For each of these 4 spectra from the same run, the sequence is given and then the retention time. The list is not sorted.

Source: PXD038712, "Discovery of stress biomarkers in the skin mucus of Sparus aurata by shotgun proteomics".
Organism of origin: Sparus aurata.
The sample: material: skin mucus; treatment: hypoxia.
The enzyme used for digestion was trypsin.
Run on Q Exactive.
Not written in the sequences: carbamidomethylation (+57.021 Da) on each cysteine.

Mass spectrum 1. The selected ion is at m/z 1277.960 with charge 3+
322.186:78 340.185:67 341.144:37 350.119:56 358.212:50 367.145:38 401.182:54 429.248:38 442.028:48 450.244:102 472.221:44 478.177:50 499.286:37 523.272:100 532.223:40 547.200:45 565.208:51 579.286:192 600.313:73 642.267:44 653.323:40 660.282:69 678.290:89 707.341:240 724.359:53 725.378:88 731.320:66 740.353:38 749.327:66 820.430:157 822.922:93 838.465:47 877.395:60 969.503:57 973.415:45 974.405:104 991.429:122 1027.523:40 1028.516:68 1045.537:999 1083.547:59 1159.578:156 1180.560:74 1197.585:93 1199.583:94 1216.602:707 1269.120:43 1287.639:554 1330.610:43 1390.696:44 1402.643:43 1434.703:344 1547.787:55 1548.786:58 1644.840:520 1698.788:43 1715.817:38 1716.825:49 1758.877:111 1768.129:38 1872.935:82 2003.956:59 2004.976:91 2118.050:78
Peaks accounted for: 322.186 y2 +FR, 450.244 y3 +Q, 579.286 y4 +E, 707.341 y5 +Q, 820.430 y6 +L, 1045.537 y8 +PQ, 523.272 y8^2, 1159.578 y9 +N, 1216.602 y10 +G, 1287.639 y11 +A, 1434.703 y12 +F, 1547.787 y13 +L, 1644.840 y14 +P, 822.922 y14^2, 1758.877 y15 +N, 1872.935 y16 +N, 2003.956 y17 +M, 350.119 b3 +SMM, 478.177 b4 +Q, 565.208 b5 +S, 678.290 b6 +L, 749.327 b7 +A, 877.395 b8 +Q, 991.429 b9 +N, 1330.610 b12 +PEL, 1027.523 y8-18, 1028.516 y8-17, 1199.583 y10-17, 547.200 b5-18, 660.282 b6-18, 731.320 b7-18, 973.415 b9-18, 974.405 b9-17, 1698.788 b16-17, 340.185 internal-PEL, 341.144 internal-NPE, 358.212 internal-PLF, 429.248 internal-PLFA, 600.313 internal-PLFAGN, 724.359 internal-PQLQEQ, 1548.786 y13 M+1, 2004.976 y17 M+1
Peptide call: SMMQSLAQNPELASQVLMNNPLFAGNPQLQEQFR (99%)
Retention time: 148.3 min

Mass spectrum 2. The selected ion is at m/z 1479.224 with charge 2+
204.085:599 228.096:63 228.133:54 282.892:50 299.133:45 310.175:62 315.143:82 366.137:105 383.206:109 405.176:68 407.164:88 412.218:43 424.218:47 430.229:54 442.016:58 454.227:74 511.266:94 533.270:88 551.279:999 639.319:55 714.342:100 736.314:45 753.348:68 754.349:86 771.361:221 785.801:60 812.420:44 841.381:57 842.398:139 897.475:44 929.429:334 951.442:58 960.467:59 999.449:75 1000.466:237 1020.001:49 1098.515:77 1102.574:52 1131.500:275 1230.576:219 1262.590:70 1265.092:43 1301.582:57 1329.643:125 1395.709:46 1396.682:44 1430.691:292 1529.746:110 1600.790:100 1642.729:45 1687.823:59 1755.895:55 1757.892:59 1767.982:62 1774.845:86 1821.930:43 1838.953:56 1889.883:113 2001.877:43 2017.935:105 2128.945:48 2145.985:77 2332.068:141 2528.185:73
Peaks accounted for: 310.175 y2 +YK, 454.227 y4 +GS, 551.279 y5 +P, 714.342 y6 +Y, 771.361 y7 +G, 842.398 y8 +A, 929.429 y9 +S, 1000.466 y10 +A, 1131.500 y11 +M, 1230.576 y12 +V, 1329.643 y13 +V, 1430.691 y14 +T, 1529.746 y15 +V, 1600.790 y16 +A, 1687.823 y17 +S, 1774.845 y18 +S, 1889.883 y19 +D, 2017.935 y20 +Q, 2145.985 y21 +Q, 2332.068 y22 +W, 2528.185 y24 +PV, 430.229 b5, 812.420 b8 +PVW, 533.270 y5-18, 753.348 y7-18, 2128.945 y21-17, 412.218 b5-18, 315.143 internal-WQ, 383.206 internal-PVW, 405.176 internal-YPGS, 511.266 internal-PVWQ, 639.319 internal-PVWQQ, 754.349 internal-PVWQQD
Peptide call: LASSAPVWQQDSSAVTVVMASAGYPGSYK (99%)
Retention time: 142.3 min

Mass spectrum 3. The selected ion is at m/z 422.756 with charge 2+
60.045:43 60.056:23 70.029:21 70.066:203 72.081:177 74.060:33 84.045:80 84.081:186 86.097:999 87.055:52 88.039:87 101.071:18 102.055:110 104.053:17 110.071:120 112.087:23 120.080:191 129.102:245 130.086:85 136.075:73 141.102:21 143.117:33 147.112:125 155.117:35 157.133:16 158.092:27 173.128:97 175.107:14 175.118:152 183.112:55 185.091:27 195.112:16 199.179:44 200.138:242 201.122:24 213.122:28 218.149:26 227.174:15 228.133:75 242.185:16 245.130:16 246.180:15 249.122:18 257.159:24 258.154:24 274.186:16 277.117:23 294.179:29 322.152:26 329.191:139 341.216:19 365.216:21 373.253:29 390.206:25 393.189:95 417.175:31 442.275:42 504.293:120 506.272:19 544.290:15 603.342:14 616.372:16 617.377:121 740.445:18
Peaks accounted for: 175.118 y1 +R, 274.186 y2 +V, 373.253 y3 +V, 504.293 y4 +M, 617.377 y5 +I, 228.133 b2 +NL, 341.216 b3 +I, 158.092 y1-17, 257.159 y2-17, 87.055 a1, 200.138 a2, 199.179 internal-LI-28, 227.174 internal-LI, 245.130 internal-IM, 72.081 Imm-V, 86.097 Imm-L/I, 104.053 Imm-M, 112.087 Imm-R-17
Peptide call: NLIMVVR (98%)
Retention time: 67.9 min

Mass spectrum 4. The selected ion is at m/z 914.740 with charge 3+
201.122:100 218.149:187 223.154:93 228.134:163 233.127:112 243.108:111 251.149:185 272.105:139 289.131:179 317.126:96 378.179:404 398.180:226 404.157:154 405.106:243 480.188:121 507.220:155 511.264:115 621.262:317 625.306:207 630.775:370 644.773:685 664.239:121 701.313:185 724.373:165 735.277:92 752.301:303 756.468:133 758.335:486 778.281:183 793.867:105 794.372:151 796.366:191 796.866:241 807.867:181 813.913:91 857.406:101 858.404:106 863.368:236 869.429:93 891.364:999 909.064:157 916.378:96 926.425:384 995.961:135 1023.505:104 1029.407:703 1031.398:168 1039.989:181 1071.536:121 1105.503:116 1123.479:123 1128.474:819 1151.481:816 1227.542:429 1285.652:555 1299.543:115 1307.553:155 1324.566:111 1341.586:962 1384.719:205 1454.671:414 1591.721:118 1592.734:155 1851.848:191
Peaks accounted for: 218.149 y2 +AK, 378.179 y3 +C, 507.220 y4 +E, 621.262 y5 +N, 752.301 y6 +M, 1029.407 y8 +NY, 1128.474 y9 +V, 1227.542 y10 +V, 1341.586 y11 +N, 1454.671 y12 +I, 1591.721 y13 +H, 796.366 y13^2, 1851.848 y15 +PY, 926.425 y15^2, 1039.989 y18^2 +GGI, 1105.503 y19^2 +M, 1307.553 y22^2 +CDE, 289.131 b2 +KC, 404.157 b3 +D, 664.239 b5 +EM, 778.281 b7 +GG, 891.364 b8 +I, 1151.481 b10 +PY, 644.773 b11^2 +H, 701.313 b12^2 +I, 758.335 b13^2 +N, 807.867 b14^2 +V, 857.406 b15^2 +V, 995.961 b17^2 +NY, 201.122 y2-17, 735.277 y6-17, 1324.566 y11-17, 272.105 b2-17, 863.368 a8, 1123.479 a10, 909.064 parent-17^3, 223.154 internal-HI-28, 228.134 internal-IN, 251.149 internal-HI, 398.180 internal-PYH, 405.106 internal-CDE, 511.264 internal-IPYH, 625.306 internal-PYHIN, 724.373 internal-PYHINV, 796.866 y13^2 M+1, 1592.734 y13 M+1
Peptide call: KCDEMGGIPYHINVVNYMNECAK (99%)
Retention time: 129.7 min